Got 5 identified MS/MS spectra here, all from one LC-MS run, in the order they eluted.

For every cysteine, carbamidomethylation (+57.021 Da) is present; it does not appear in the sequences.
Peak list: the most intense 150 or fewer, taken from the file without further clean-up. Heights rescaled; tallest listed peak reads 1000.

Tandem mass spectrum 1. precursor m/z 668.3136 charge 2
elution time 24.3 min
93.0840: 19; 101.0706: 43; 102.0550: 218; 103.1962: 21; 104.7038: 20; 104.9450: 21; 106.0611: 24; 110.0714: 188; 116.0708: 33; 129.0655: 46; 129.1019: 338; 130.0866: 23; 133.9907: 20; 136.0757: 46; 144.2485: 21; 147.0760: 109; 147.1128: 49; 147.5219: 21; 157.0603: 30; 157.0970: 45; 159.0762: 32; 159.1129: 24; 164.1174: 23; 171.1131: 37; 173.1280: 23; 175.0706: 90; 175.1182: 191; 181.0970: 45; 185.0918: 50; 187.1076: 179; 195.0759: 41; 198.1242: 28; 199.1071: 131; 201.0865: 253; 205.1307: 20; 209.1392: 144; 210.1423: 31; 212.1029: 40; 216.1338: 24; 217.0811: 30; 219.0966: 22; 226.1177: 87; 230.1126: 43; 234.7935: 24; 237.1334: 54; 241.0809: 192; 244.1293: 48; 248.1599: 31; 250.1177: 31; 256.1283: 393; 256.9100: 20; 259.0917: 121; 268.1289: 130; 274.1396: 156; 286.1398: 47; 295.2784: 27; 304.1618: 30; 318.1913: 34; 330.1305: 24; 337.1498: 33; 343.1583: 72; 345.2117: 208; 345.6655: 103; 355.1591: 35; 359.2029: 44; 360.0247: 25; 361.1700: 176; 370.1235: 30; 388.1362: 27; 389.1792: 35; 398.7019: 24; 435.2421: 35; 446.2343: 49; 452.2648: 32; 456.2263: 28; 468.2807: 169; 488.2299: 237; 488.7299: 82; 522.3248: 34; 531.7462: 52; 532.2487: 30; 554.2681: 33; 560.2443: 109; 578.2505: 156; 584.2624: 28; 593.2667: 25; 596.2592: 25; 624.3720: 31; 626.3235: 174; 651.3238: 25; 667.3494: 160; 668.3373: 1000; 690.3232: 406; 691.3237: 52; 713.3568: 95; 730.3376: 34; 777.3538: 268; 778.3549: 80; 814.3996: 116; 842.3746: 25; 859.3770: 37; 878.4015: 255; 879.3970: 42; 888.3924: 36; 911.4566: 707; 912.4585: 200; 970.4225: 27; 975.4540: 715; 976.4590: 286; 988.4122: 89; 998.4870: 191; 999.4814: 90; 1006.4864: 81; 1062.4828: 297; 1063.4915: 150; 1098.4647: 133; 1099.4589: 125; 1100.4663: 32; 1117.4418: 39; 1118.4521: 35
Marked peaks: 175.1182 [y1], 359.2029 [y3], 446.2343 [y4], 593.2667 [y5], 690.3232 [y6], 345.6655 [y6^2], 777.3538 [y7], 389.1792 [y7^2], 878.4015 [y8], 975.4540 [y9], 488.2299 [y9^2], 1062.4828 [y10], 531.7462 [y10^2], 175.0706 [b2], 274.1396 [b3], 361.1700 [b4], 626.3235 [y6-CH4SO], 337.1498 [y6-NH3^2], 713.3568 [y7-CH4SO], 814.3996 [y8-CH4SO], 911.4566 [y9-CH4SO], 998.4870 [y10-CH4SO], 157.0603 [b2-H2O], 256.1283 [b3-H2O], 343.1583 [b4-H2O], 147.0760 [a2], 268.1289 [internal SPT-H2O], 286.1398 [internal SPT], 488.7299 [y9^2 M+1], 532.2487 [y10^2 M+1], 691.3237 [y6 M+1], 778.3549 [y7 M+1], 879.3970 [y8 M+1], 912.4585 [y9-CH4SO M+1], 976.4590 [y9 M+1], 999.4814 [y10-CH4SO M+1], 1063.4915 [y10 M+1]
Assignment: SSVSPTSPM[Oxidation]SPSR, probability 0.99
Theoretical neutral mass: 1334.6136 Da
Cleavages seen: 10 of 12
Species: Mytilus edulis
Precursor neutral mass: 1334.613 Da
Order not fixed by the main ion series: P11-S12

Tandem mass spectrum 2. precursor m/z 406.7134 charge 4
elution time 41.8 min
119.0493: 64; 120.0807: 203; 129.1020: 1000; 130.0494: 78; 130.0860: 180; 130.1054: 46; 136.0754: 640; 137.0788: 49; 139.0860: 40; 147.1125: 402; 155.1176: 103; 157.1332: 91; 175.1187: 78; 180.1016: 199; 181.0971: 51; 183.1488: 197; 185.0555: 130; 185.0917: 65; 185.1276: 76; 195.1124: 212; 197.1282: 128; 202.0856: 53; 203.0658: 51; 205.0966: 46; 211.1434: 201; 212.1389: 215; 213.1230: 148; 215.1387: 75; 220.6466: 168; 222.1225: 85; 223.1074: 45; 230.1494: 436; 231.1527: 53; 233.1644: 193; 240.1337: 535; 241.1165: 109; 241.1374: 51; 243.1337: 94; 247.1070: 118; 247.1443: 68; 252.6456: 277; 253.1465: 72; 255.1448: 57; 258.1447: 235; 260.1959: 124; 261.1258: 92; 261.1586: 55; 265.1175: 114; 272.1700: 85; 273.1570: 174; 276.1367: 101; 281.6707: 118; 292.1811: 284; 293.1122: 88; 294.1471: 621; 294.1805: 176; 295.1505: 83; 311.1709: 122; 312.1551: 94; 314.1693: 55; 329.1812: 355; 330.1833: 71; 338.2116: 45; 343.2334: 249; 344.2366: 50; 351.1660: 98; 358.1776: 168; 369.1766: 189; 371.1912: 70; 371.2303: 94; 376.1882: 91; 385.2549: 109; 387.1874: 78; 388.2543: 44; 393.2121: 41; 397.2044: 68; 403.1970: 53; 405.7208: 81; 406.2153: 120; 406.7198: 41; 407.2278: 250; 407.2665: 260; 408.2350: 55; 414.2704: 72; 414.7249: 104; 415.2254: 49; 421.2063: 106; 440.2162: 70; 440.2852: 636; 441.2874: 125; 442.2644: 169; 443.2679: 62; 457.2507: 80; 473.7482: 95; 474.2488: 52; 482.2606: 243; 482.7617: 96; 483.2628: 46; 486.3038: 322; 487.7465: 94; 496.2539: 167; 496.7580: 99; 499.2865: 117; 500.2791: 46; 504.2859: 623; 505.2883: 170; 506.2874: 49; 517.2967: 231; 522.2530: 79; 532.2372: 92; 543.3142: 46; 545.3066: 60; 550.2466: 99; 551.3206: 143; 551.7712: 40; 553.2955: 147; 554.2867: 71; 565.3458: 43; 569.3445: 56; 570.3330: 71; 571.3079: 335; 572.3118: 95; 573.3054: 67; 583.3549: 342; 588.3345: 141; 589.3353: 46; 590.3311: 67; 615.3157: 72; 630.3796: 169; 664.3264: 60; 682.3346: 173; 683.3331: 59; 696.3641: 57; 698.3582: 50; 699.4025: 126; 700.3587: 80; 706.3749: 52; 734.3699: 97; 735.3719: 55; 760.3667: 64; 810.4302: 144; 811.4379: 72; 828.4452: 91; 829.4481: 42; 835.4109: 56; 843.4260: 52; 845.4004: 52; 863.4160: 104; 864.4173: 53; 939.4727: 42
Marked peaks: 147.1125 [y1], 294.1471 [y2], 504.2859 [y4], 252.6456 [y4^2], 258.1447 [b2], 329.1812 [b3], 442.2644 [b4], 571.3079 [b5], 699.4025 [b6], 828.4452 [b7], 414.7249 [b7^2], 496.2539 [b8^2], 129.1020 [y1-H2O], 130.0860 [y1-NH3], 276.1367 [y2-H2O], 343.2334 [y3-CH4SO], 440.2852 [y4-CH4SO], 220.6466 [y4-CH4SO^2], 615.3157 [y5-H2O], 240.1337 [b2-H2O], 241.1165 [b2-NH3], 311.1709 [b3-H2O], 312.1551 [b3-NH3], 213.1230 [b4-NH3^2], 553.2955 [b5-H2O], 554.2867 [b5-NH3], 810.4302 [b7-H2O], 487.7465 [b8-NH3^2], 551.7712 [b9-H2O^2], 230.1494 [a2], 414.2704 [a4], 543.3142 [a5], 314.1693 [internal EAL], 358.1776 [internal PLM[Oxidation]], 369.1766 [internal EKE-H2O], 371.2303 [internal LEK], 387.1874 [internal EKE], 403.1970 [internal KEY-H2O], 421.2063 [internal KEY], 550.2466 [internal EKEY], 136.0754 [Imm-Y], 130.1054 [y1-H2O M+1], 137.0788 [Imm-Y M+1], 231.1527 [a2 M+1], 241.1374 [b2-H2O M+1], 253.1465 [y4^2 M+1], 295.1505 [y2 M+1], 330.1833 [b3 M+1], 344.2366 [y3-CH4SO M+1], 415.2254 [b7^2 M+1], 441.2874 [y4-CH4SO M+1], 443.2679 [b4 M+1], 496.7580 [b8^2 M+1], 505.2883 [y4 M+1], 506.2874 [y4 M+2], 572.3118 [b5 M+1], 811.4379 [b7-H2O M+1], 829.4481 [b7 M+1]
Assignment: KEALEKEYEPLM[Oxidation]K, probability 0.99
Theoretical neutral mass: 1622.8226 Da
Cleavages seen: 10 of 12
Species: Mytilus edulis
Precursor neutral mass: 1622.824 Da
Order not fixed by the main ion series: K1-E2, P10-L11
Likely interfering peptide: KKDFALEQLK, 3+, precursor 407.24. Ions: 260.1959 [y2], 388.2543 [y3], 517.2967 [y4], 590.3311 [b5], 630.3796 [y5]

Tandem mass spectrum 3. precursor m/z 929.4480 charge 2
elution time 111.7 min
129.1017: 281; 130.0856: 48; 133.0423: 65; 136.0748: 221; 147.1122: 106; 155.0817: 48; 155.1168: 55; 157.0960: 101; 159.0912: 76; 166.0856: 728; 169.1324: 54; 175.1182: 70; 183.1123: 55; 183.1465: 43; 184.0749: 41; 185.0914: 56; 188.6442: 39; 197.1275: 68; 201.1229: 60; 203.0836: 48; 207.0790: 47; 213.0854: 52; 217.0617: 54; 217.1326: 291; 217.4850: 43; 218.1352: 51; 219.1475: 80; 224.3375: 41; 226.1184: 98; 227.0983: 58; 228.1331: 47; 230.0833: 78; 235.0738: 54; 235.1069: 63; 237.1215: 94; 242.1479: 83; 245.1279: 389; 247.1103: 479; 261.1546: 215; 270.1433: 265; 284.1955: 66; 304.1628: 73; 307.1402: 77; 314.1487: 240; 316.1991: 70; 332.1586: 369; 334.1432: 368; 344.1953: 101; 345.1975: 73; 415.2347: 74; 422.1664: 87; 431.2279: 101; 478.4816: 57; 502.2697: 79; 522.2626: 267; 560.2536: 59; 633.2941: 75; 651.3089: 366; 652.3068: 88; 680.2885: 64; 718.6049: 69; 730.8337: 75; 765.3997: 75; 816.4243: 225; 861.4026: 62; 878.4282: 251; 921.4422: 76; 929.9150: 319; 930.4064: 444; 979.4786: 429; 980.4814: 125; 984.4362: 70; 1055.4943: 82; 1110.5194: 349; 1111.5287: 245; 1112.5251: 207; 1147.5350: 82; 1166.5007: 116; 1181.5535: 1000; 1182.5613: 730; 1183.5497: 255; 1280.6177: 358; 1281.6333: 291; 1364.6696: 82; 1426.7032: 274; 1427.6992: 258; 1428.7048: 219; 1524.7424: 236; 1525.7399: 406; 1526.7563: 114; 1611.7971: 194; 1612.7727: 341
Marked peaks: 147.1122 [y1], 261.1546 [y2], 522.2626 [y4], 651.3089 [y5], 878.4282 [y7], 979.4786 [y8], 1110.5194 [y9], 1181.5535 [y10], 1280.6177 [y11], 1524.7424 [y13], 1611.7971 [y14], 247.1103 [b2], 334.1432 [b3], 129.1017 [y1-H2O], 130.0856 [y1-NH3], 633.2941 [y5-H2O], 183.1123 [b2-CH4SO], 270.1433 [b3-CH4SO], 560.2536 [b5-H2O], 861.4026 [b8-H2O], 314.1487 [internal SPF-H2O], 332.1586 [internal SPF], 344.1953 [internal PFV], 415.2347 [internal PFVA], 431.2279 [internal SPFV], 652.3068 [y5 M+1], 980.4814 [y8 M+1], 1111.5287 [y9 M+1], 1112.5251 [y9 M+2], 1182.5613 [y10 M+1], 1525.7399 [y13 M+1], 1526.7563 [y13 M+2]
Assignment: VM[Oxidation]SPFVAMTNIENFNK, probability 0.99
Theoretical neutral mass: 1856.8801 Da
Cleavages seen: 11 of 15
Species: Mytilus edulis
Precursor neutral mass: 1856.881 Da
Order not fixed by the main ion series: V1-M2, P4-F5, N10-I11, N13-F14

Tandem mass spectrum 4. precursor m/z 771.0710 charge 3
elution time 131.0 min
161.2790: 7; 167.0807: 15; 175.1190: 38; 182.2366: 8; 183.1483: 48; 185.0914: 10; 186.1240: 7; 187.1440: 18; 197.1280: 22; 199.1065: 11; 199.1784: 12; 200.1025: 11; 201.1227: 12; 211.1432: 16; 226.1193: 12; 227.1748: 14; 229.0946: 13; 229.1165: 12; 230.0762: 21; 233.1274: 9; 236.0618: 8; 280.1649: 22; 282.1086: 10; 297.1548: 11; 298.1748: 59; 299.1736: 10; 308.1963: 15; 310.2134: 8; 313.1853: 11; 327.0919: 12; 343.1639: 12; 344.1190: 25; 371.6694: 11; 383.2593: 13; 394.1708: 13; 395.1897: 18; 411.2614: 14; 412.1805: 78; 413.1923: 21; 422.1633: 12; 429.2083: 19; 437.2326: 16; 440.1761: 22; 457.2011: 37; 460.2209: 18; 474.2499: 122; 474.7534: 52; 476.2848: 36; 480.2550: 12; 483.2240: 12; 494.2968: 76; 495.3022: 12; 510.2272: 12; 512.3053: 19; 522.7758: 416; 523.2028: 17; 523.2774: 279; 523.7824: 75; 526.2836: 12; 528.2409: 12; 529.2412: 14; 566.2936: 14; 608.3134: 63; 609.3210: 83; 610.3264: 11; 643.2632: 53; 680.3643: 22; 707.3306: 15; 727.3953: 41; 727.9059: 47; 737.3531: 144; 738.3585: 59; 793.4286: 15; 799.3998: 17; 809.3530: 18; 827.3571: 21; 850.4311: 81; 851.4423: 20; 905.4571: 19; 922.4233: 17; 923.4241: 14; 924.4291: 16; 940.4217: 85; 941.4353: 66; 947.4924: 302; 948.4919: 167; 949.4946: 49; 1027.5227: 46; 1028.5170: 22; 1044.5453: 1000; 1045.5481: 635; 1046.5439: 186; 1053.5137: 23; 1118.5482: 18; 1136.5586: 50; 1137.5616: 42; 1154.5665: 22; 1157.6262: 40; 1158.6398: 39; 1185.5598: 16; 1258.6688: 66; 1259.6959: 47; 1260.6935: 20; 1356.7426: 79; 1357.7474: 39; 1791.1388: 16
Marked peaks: 175.1190 [y1], 480.2550 [y4], 608.3134 [y5], 737.3531 [y6], 850.4311 [y7], 947.4924 [y8], 474.2499 [y8^2], 1044.5453 [y9], 522.7758 [y9^2], 1157.6262 [y10], 1258.6688 [y11], 229.0946 [b3], 344.1190 [b4], 457.2011 [b5], 528.2409 [b6], 643.2632 [b7], 827.3571 [b9], 940.4217 [b10], 1053.5137 [b11], 1154.5665 [b12], 1027.5227 [y9-NH3], 327.0919 [b4-NH3], 440.1761 [b5-NH3], 510.2272 [b6-H2O], 809.3530 [b9-H2O], 922.4233 [b10-H2O], 1136.5586 [b12-H2O], 429.2083 [a5], 167.0807 [internal PS-H2O], 183.1483 [internal IP-CO], 185.0914 [internal PS], 199.1784 [internal LI-CO], 201.1227 [internal SL], 211.1432 [internal IP], 227.1748 [internal LI], 229.1165 [internal DL], 230.0762 [internal ND], 280.1649 [internal PSL-H2O], 298.1748 [internal PSL], 308.1963 [internal IPP], 411.2614 [internal PSLI], 512.3053 [internal PSLIT], 474.7534 [y8^2 M+1], 523.2774 [y9^2 M+1], 523.7824 [y9^2 M+2], 738.3585 [y6 M+1], 923.4241 [b10-H2O M+1], 924.4291 [b10-H2O M+2], 948.4919 [y8 M+1], 949.4946 [y8 M+2], 1028.5170 [y9-NH3 M+1], 1045.5481 [y9 M+1], 1046.5439 [y9 M+2], 1137.5616 [b12-H2O M+1], 1158.6398 [y10 M+1]
Assignment: GGNDLADPSLITIPPIEQYAAR, probability 0.99
Theoretical neutral mass: 2310.1856 Da
Cleavages seen: 16 of 21
Precursor neutral mass: 2310.191 Da
Order not fixed by the main ion series: G1-N3, P8-S9, Y19-A21

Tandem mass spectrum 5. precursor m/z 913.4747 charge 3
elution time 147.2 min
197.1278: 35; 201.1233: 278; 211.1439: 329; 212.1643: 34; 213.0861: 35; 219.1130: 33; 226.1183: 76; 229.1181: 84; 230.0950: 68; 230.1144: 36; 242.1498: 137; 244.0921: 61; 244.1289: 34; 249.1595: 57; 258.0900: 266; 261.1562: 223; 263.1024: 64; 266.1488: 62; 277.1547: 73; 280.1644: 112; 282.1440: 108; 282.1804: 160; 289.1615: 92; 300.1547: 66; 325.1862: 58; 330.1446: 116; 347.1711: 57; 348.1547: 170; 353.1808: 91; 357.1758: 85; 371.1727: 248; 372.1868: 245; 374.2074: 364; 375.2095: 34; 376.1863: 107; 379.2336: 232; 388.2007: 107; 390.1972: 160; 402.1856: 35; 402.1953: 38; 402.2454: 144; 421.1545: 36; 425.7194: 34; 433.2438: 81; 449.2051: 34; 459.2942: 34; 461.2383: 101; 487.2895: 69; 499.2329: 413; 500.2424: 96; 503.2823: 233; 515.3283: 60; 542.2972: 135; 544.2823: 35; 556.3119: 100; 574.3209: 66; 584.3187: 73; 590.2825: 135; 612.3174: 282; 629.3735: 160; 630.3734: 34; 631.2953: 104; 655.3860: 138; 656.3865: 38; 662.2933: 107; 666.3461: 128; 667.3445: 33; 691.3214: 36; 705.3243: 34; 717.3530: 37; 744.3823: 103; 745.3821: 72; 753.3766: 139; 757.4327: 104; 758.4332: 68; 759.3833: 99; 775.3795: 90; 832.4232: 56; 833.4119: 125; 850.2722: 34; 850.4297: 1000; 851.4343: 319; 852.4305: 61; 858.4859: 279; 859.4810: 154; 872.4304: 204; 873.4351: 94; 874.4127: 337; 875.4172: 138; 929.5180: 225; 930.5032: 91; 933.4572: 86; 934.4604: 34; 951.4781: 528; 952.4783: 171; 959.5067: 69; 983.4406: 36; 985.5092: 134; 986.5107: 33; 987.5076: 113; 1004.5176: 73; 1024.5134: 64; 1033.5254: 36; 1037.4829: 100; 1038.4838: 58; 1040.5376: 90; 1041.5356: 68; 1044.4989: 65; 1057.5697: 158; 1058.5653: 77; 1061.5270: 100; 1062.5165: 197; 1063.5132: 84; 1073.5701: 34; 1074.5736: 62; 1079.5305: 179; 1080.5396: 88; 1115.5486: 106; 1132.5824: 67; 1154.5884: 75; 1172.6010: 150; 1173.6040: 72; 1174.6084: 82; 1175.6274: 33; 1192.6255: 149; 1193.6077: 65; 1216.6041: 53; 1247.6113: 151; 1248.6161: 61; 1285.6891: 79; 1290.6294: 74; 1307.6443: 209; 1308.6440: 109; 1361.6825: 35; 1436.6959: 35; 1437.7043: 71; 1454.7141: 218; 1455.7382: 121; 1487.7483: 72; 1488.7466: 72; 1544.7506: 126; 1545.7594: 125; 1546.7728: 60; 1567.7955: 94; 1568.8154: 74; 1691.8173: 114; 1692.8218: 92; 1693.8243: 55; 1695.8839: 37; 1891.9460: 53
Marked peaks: 261.1562 [y2], 390.1972 [y3], 503.2823 [y4], 666.3461 [y5], 753.3766 [y6], 850.4297 [y7], 425.7194 [y7^2], 951.4781 [y8], 1079.5305 [y9], 1192.6255 [y10], 1307.6443 [y11], 1454.7141 [y12], 1567.7955 [y13], 1033.5254 [y17^2], 201.1233 [b2], 244.1289 [y2-NH3], 372.1868 [y3-H2O], 832.4232 [y7-H2O], 833.4119 [y7-NH3], 933.4572 [y8-H2O], 1061.5270 [y9-H2O], 1062.5165 [y9-NH3], 1174.6084 [y10-H2O], 1290.6294 [y11-NH3], 1436.6959 [y12-H2O], 1024.5134 [y17-H2O^2], 282.1804 [b3-H2O], 379.2336 [b4-H2O], 655.3860 [b6-H2O], 1154.5884 [b10-NH3], 330.1446 [internal PSY-H2O], 348.1547 [internal PSY], 357.1758 [internal DLQ], 371.1727 [internal PCL], 374.2074 [internal PIY], 376.1863 [internal LFD], 421.1545 [internal YPC], 449.2051 [internal TPSY], 461.2383 [internal PSYI], 499.2329 [internal PCLQ], 590.2825 [internal PSYIE], 612.3174 [internal PCLQL], 759.3833 [internal PCLQLF], 375.2095 [internal PIY M+1], 656.3865 [b6-H2O M+1], 667.3445 [y5 M+1], 851.4343 [y7 M+1], 852.4305 [y7 M+2], 934.4604 [y8-H2O M+1], 952.4783 [y8 M+1], 1063.5132 [y9-NH3 M+1], 1080.5396 [y9 M+1], 1308.6440 [y11 M+1]
Assignment: ISVPIYPCLQLFDLQTPSYIENK, probability 0.99
Theoretical neutral mass: 2737.4037 Da
Cleavages seen: 14 of 22
Species: Mytilus edulis
Precursor neutral mass: 2737.402 Da
Order not fixed by the main ion series: I1-S2, V3-Y6, P7-Q10, N22-K23

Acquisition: Taxonomy: Mytilus edulis. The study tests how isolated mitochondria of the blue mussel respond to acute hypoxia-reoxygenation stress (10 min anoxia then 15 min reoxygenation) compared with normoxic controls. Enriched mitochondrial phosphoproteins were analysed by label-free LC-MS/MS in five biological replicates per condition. Recorded for this sample: material: digestive gland mitochondria; extract: phosphoprotein enrichment; treatment: hypoxia-reoxygenation (10 min anoxia, 15 min reoxygenation). Digest: trypsin. Mass spectrometer used: Q Exactive.